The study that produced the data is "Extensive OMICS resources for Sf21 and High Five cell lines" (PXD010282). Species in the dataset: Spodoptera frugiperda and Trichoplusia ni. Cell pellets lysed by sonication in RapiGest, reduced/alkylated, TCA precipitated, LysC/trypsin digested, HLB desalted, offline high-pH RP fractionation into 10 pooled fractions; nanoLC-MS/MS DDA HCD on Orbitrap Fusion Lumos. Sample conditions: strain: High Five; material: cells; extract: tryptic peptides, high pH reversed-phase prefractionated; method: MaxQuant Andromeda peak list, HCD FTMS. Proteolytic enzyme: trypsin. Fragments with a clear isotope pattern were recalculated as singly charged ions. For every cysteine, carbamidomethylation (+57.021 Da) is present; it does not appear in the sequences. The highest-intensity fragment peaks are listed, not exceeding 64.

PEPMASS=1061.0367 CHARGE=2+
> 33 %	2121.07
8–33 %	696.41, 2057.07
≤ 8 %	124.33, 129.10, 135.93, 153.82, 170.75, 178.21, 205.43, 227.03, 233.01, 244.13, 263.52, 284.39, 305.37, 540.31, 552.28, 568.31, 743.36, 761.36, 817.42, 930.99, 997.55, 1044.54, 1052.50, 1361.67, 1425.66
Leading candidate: KGEGPVKPDNVSM(ox)ITSGFNK, 0.60
Explained peaks:
- y1-H2O, 129.10
- y2-NH3, 244.13
- y5, 552.28
- b6, 568.31
- b7, 696.41
- parent-NH3 2+, 1052.50
- y13-CH4SO, 1361.67
- y13, 1425.66
- parent, 2121.07